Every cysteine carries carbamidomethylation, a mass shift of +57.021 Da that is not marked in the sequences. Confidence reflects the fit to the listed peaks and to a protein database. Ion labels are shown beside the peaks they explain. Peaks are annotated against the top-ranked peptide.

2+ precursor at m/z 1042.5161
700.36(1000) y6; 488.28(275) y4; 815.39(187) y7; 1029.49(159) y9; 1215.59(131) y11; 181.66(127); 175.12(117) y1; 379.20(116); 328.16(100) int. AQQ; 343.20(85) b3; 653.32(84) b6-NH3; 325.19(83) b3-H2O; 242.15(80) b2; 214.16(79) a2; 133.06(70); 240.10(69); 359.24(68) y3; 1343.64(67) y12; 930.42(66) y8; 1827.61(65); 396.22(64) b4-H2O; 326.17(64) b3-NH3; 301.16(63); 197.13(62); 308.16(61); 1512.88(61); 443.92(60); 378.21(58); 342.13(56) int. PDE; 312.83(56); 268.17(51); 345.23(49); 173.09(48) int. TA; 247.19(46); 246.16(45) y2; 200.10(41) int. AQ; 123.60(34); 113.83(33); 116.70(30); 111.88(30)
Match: QLTAQQAQSVVDDPDEIAR (0.99)
Elemental formula: C86H142N26O34; Monoisotopic mass: 2083.0182 Da; Explained intensity: 72%; Backbone bonds with an ion: 12 of 18; Protein's organism: Mycobacterium tuberculosis; Precursor neutral mass: 2083.018 Da; Order taken from the database: Q1-L2, A4-A7, S9-V10, P14-D15

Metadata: The biological material was derived from Mycobacterium tuberculosis H37Rv. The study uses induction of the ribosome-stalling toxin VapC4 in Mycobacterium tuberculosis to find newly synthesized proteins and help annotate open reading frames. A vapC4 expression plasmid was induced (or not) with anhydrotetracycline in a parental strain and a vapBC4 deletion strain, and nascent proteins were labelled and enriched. Protease for the digest: trypsin. The instrument used was Orbitrap Eclipse.